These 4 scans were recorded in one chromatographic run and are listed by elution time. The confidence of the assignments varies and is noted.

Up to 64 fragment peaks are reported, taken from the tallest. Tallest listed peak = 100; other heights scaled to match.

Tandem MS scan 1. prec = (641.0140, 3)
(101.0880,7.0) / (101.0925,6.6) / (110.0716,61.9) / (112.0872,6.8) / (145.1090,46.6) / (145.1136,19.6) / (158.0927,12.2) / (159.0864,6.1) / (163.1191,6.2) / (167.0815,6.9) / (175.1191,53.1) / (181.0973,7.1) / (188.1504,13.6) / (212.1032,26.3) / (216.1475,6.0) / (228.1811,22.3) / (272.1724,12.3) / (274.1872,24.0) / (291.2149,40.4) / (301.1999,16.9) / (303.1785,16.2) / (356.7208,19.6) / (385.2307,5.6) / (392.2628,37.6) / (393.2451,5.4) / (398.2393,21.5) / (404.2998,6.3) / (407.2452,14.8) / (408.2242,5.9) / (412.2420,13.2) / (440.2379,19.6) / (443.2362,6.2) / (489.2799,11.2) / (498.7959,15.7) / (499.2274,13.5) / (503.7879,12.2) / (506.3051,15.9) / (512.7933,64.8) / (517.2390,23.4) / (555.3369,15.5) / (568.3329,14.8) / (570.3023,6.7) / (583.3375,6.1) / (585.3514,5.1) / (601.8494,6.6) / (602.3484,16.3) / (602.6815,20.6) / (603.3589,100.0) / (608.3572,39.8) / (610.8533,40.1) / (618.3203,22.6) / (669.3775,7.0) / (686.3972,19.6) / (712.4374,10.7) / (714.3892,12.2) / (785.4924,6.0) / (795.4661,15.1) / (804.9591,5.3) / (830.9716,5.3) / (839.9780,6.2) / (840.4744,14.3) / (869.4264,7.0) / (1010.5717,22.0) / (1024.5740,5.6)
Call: [+144.1021]-ASHK[+144.1021]TPNIT[+79.9663]PNTK[+144.1021] (0.99)
Mods: an iTRAQ 4-plex tag on the N-terminus, an iTRAQ 4-plex tag on K4, phosphorylation on T9 and an iTRAQ 4-plex tag on K13
Monoisotopic mass: 1920.0195 Da
Ion assignments:
(101.0880,7.0) n/a / (101.0925,6.6) n/a / (110.0716,61.9) imm. H / (112.0872,6.8) n/a / (145.1090,46.6) intact tag / (145.1136,19.6) n/a / (158.0927,12.2) n/a / (159.0864,6.1) n/a / (163.1191,6.2) n/a / (167.0815,6.9) n/a / (175.1191,53.1) n/a / (181.0973,7.1) n/a / (188.1504,13.6) a_1 / (212.1032,26.3) internal PN / (216.1475,6.0) b_1 / (228.1811,22.3) n/a / (272.1724,12.3) n/a / (274.1872,24.0) y_1-NH3 / (291.2149,40.4) y_1 / (301.1999,16.9) n/a / (303.1785,16.2) b_2 / (356.7208,19.6) b_4++ / (385.2307,5.6) n/a / (392.2628,37.6) y_2 / (393.2451,5.4) n/a / (398.2393,21.5) b_5-H2O++ / (404.2998,6.3) n/a / (407.2452,14.8) b_5++ / (408.2242,5.9) n/a / (412.2420,13.2) a_3 / (440.2379,19.6) b_3 / (443.2362,6.2) n/a / (489.2799,11.2) y_3-NH3 / (498.7959,15.7) n/a / (499.2274,13.5) n/a / (503.7879,12.2) b_7-H2O++ / (506.3051,15.9) y_3 / (512.7933,64.8) b_7++ / (517.2390,23.4) n/a / (555.3369,15.5) n/a / (568.3329,14.8) n/a / (570.3023,6.7) n/a / (583.3375,6.1) n/a / (585.3514,5.1) y_4-H2O / (601.8494,6.6) n/a / (602.3484,16.3) n/a / (602.6815,20.6) n/a / (603.3589,100.0) y_4 / (608.3572,39.8) precursor-H3PO4+++ / (610.8533,40.1) b_9-H3PO4++ / (618.3203,22.6) n/a / (669.3775,7.0) n/a / (686.3972,19.6) y_5-H3PO4 / (712.4374,10.7) b_4 / (714.3892,12.2) n/a / (785.4924,6.0) n/a / (795.4661,15.1) b_5-H2O / (804.9591,5.3) n/a / (830.9716,5.3) n/a / (839.9780,6.2) n/a / (840.4744,14.3) n/a / (869.4264,7.0) n/a / (1010.5717,22.0) y_8-H3PO4 / (1024.5740,5.6) b_7

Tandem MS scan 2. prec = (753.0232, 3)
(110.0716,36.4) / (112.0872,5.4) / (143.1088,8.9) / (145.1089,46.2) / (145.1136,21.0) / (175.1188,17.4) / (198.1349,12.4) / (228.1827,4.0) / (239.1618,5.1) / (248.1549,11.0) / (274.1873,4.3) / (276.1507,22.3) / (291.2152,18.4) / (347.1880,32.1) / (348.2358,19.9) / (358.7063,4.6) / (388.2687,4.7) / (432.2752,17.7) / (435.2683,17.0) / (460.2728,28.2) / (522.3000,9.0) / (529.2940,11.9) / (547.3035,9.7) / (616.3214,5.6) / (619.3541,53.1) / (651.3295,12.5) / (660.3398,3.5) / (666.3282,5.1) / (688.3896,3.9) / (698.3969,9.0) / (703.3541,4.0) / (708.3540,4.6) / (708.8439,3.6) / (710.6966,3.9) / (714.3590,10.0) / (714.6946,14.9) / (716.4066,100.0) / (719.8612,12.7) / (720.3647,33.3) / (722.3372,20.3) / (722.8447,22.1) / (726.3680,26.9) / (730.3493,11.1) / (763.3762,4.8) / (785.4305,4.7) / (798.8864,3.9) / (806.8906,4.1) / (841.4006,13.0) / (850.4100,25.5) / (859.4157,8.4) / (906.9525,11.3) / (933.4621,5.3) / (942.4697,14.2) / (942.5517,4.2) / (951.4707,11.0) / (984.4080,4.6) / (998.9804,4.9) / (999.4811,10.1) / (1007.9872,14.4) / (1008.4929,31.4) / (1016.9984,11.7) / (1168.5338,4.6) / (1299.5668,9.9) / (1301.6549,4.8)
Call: [+144.1021]-MALSSSHSSEGRS[+79.9663]PPSSGK[+144.1021] (0.95)
Mods: an iTRAQ 4-plex tag on the N-terminus, phosphorylation on S13 and an iTRAQ 4-plex tag on K19
Monoisotopic mass: 2256.0449 Da
Ion assignments:
(110.0716,36.4) imm. H / (112.0872,5.4) imm. R-NH3 / (143.1088,8.9) n/a / (145.1089,46.2) intact tag / (145.1136,21.0) n/a / (175.1188,17.4) n/a / (198.1349,12.4) n/a / (228.1827,4.0) n/a / (239.1618,5.1) n/a / (248.1549,11.0) a_1 / (274.1873,4.3) y_1-NH3 / (276.1507,22.3) b_1 / (291.2152,18.4) y_1 / (347.1880,32.1) b_2 / (348.2358,19.9) y_2 / (358.7063,4.6) y_6++ / (388.2687,4.7) n/a / (432.2752,17.7) a_3 / (435.2683,17.0) y_3 / (460.2728,28.2) b_3 / (522.3000,9.0) y_4 / (529.2940,11.9) b_4-H2O / (547.3035,9.7) b_4 / (616.3214,5.6) b_5-H2O / (619.3541,53.1) y_5 / (651.3295,12.5) y_12-H3PO4++ / (660.3398,3.5) n/a / (666.3282,5.1) n/a / (688.3896,3.9) n/a / (698.3969,9.0) y_6-H2O / (703.3541,4.0) b_6-H2O / (708.3540,4.6) n/a / (708.8439,3.6) n/a / (710.6966,3.9) n/a / (714.3590,10.0) n/a / (714.6946,14.9) n/a / (716.4066,100.0) y_6 / (719.8612,12.7) y_13-H3PO4++ / (720.3647,33.3) precursor-H3PO4+++ / (722.3372,20.3) b_13-H3PO4++ / (722.8447,22.1) b_13-H3PO4++ M+1 / (726.3680,26.9) n/a / (730.3493,11.1) n/a / (763.3762,4.8) y_14-H3PO4++ / (785.4305,4.7) y_7-H3PO4 / (798.8864,3.9) n/a / (806.8906,4.1) y_15-H3PO4++ / (841.4006,13.0) n/a / (850.4100,25.5) y_16-H3PO4++ / (859.4157,8.4) n/a / (906.9525,11.3) y_17-H3PO4++ / (933.4621,5.3) n/a / (942.4697,14.2) y_18-H3PO4++ / (942.5517,4.2) n/a / (951.4707,11.0) n/a / (984.4080,4.6) n/a / (998.9804,4.9) n/a / (999.4811,10.1) n/a / (1007.9872,14.4) n/a / (1008.4929,31.4) n/a / (1016.9984,11.7) n/a / (1168.5338,4.6) n/a / (1299.5668,9.9) n/a / (1301.6549,4.8) y_12-H3PO4

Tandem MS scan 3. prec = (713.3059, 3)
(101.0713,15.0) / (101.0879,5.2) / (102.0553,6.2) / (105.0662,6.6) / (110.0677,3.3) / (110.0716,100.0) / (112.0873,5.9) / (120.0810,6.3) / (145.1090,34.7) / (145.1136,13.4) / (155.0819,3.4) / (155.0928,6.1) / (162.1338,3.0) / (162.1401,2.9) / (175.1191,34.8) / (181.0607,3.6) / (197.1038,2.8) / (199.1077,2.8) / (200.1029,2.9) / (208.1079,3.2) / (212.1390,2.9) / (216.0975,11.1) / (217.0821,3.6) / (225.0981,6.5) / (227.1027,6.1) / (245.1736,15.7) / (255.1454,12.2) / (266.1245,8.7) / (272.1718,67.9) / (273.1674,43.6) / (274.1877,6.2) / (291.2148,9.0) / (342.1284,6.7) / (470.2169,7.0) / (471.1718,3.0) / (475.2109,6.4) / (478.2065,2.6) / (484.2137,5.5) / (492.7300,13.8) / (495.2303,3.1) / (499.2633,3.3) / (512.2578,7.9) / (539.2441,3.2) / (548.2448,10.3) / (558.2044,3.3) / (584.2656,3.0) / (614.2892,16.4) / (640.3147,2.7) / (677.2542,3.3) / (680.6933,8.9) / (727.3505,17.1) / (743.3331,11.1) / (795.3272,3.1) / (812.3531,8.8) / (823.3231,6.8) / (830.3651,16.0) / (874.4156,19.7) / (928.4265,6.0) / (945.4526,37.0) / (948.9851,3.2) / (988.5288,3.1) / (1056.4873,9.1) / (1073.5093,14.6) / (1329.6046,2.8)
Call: [+144.1021]-QPEDESHQAFSQNGS[+79.9663]PR (0.99)
Mods: an iTRAQ 4-plex tag on the N-terminus and phosphorylation on S15
Monoisotopic mass: 2136.8984 Da
Ion assignments:
(101.0713,15.0) imm. Q / (101.0879,5.2) n/a / (102.0553,6.2) imm. E / (105.0662,6.6) n/a / (110.0677,3.3) n/a / (110.0716,100.0) imm. H / (112.0873,5.9) imm. R-NH3 / (120.0810,6.3) imm. F / (145.1090,34.7) intact tag / (145.1136,13.4) n/a / (155.0819,3.4) n/a / (155.0928,6.1) n/a / (162.1338,3.0) n/a / (162.1401,2.9) n/a / (175.1191,34.8) y_1 / (181.0607,3.6) n/a / (197.1038,2.8) internal SH-CO / (199.1077,2.8) internal PE-CO / (200.1029,2.9) internal QA / (208.1079,3.2) n/a / (212.1390,2.9) n/a / (216.0975,11.1) internal SQ / (217.0821,3.6) internal ES / (225.0981,6.5) internal SH / (227.1027,6.1) internal PE / (245.1736,15.7) a_1 / (255.1454,12.2) y_2-NH3 / (266.1245,8.7) internal HQ / (272.1718,67.9) y_2 / (273.1674,43.6) b_1 / (274.1877,6.2) n/a / (291.2148,9.0) n/a / (342.1284,6.7) internal PED / (470.2169,7.0) n/a / (471.1718,3.0) internal PEDE / (475.2109,6.4) b_7-H2O++ / (478.2065,2.6) n/a / (484.2137,5.5) b_7++ / (492.7300,13.8) n/a / (495.2303,3.1) n/a / (499.2633,3.3) b_3 / (512.2578,7.9) y_5-H3PO4 / (539.2441,3.2) b_8-H2O++ / (548.2448,10.3) b_8++ / (558.2044,3.3) internal PEDES / (584.2656,3.0) n/a / (614.2892,16.4) b_4 / (640.3147,2.7) y_6-H3PO4 / (677.2542,3.3) n/a / (680.6933,8.9) n/a / (727.3505,17.1) y_7-H3PO4 / (743.3331,11.1) b_5 / (795.3272,3.1) n/a / (812.3531,8.8) b_6-H2O / (823.3231,6.8) n/a / (830.3651,16.0) b_6 / (874.4156,19.7) y_8-H3PO4 / (928.4265,6.0) n/a / (945.4526,37.0) y_9-H3PO4 / (948.9851,3.2) n/a / (988.5288,3.1) n/a / (1056.4873,9.1) n/a / (1073.5093,14.6) y_10-H3PO4 / (1329.6046,2.8) n/a

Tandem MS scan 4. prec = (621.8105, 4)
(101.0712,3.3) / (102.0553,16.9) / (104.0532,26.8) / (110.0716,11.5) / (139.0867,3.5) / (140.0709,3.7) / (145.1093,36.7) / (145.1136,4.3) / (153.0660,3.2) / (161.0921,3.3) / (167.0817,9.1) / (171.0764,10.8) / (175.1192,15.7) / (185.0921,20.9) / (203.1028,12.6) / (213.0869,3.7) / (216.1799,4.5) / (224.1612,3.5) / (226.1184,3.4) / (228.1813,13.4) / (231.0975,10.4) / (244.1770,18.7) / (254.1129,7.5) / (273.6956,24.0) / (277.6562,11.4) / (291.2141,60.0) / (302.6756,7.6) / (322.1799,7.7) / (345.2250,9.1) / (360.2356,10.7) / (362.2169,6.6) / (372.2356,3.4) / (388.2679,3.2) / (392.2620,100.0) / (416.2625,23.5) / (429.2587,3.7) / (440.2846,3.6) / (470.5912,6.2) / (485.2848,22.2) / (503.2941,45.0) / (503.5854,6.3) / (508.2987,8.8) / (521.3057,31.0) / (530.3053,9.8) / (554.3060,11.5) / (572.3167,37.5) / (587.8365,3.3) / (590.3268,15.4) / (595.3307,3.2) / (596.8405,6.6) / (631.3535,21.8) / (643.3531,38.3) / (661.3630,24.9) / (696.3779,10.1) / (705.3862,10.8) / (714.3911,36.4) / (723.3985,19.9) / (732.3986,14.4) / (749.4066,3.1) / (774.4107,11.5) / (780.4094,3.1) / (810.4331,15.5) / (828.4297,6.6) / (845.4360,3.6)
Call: [+144.1021]-VTASSAATSK[+144.1021]S[+79.9663]PSMSTTETK[+144.1021] (0.70); [+144.1021]-VTASSAATS[+79.9663]K[+144.1021]SPSMSTTETK[+144.1021] (0.15); [+144.1021]-VTASSAAT[+79.9663]SK[+144.1021]SPSMSTTETK[+144.1021] (0.10)
The fragments leave the site open.
Ion assignments for the first candidate:
(101.0712,3.3) n/a / (102.0553,16.9) imm. E / (104.0532,26.8) imm. M / (110.0716,11.5) n/a / (139.0867,3.5) n/a / (140.0709,3.7) n/a / (145.1093,36.7) intact tag / (145.1136,4.3) n/a / (153.0660,3.2) n/a / (161.0921,3.3) n/a / (167.0817,9.1) internal PS-H2O / (171.0764,10.8) n/a / (175.1192,15.7) n/a / (185.0921,20.9) internal PS / (203.1028,12.6) internal TT / (213.0869,3.7) internal TE-H2O / (216.1799,4.5) a_1 / (224.1612,3.5) n/a / (226.1184,3.4) n/a / (228.1813,13.4) n/a / (231.0975,10.4) internal TE / (244.1770,18.7) b_1 / (254.1129,7.5) n/a / (273.6956,24.0) n/a / (277.6562,11.4) n/a / (291.2141,60.0) y_1 / (302.6756,7.6) y_4-H2O++ / (322.1799,7.7) n/a / (345.2250,9.1) b_2 / (360.2356,10.7) internal SK[+144.1021] / (362.2169,6.6) n/a / (372.2356,3.4) n/a / (388.2679,3.2) a_3 / (392.2620,100.0) y_2 / (416.2625,23.5) b_3 / (429.2587,3.7) n/a / (440.2846,3.6) n/a / (470.5912,6.2) n/a / (485.2848,22.2) b_4-H2O / (503.2941,45.0) b_4 / (503.5854,6.3) n/a / (508.2987,8.8) n/a / (521.3057,31.0) y_3 / (530.3053,9.8) n/a / (554.3060,11.5) n/a / (572.3167,37.5) b_5-H2O / (587.8365,3.3) b_10-H2O++ / (590.3268,15.4) b_5 / (595.3307,3.2) n/a / (596.8405,6.6) b_10++ / (631.3535,21.8) b_11-H3PO4++ / (643.3531,38.3) b_6-H2O / (661.3630,24.9) b_6 / (696.3779,10.1) n/a / (705.3862,10.8) y_5-H2O / (714.3911,36.4) b_7-H2O / (723.3985,19.9) y_5 / (732.3986,14.4) b_7 / (749.4066,3.1) n/a / (774.4107,11.5) n/a / (780.4094,3.1) n/a / (810.4331,15.5) y_6 / (828.4297,6.6) n/a / (845.4360,3.6) n/a

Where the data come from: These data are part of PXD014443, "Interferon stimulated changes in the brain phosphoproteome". Taxonomy: Mus musculus. The sample: material: primary astrocytes; extract: singly phosphorylated peptides; fraction: 2. Proteins were proteolysed with trypsin. The peptides were measured on Q Exactive.